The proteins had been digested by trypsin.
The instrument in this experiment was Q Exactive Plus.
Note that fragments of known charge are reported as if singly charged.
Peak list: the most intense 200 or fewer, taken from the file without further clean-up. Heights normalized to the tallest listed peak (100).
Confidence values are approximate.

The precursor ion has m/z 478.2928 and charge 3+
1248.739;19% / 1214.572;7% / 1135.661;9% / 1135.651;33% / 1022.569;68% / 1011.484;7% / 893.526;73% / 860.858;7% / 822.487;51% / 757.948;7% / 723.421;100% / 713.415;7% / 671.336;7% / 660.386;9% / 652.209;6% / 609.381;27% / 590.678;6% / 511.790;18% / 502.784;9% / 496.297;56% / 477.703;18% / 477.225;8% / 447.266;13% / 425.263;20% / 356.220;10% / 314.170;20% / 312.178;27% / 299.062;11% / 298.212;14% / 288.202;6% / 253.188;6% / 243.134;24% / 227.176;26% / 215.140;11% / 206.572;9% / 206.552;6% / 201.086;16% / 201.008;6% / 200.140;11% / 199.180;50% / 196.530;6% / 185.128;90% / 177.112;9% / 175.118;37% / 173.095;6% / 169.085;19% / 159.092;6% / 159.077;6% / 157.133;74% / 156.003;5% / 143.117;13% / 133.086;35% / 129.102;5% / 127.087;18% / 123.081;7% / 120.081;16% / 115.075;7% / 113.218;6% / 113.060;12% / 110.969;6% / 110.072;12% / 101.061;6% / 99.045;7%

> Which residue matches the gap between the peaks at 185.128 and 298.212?
Peak-to-peak difference 113.084; matches leucine or isoleucine (L/I), residue mass 113.084.

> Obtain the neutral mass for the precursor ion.
M = (m/z − 1.00728) × 3 = 1431.857 Da.

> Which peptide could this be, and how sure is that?
LALLEAVNLALHR (high, 99%)

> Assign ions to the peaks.
723.42 y6, 185.13 b2, 157.13 a2, 893.53 y8, 1022.57 y9, 496.30 y4, 822.49 y7, 199.18 int(LL-CO), 175.12 y1, 609.38 y5, 312.18 y2, 227.18 int(LL), 243.13 int(LE), 425.26 y3, 314.17 int(LEA), 1248.74 y11, 511.79 y9 2+, 201.09 int(EA), 298.21 b3, 447.27 y8 2+, 110.07 imm(H), 215.14 int(LE-CO), 356.22 int(LLE), 1135.66 y10, 502.78 y9-H2O 2+, 660.39 y12 2+

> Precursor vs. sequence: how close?
Taking 478.2927 as the calculated m/z, the error equals +0.3 ppm.

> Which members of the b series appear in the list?
b2 and b3.

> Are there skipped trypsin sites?
It has none.

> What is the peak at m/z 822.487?
mz=822.487; ion=y7; description=the last 7 residues (VNLALHR), charge 1+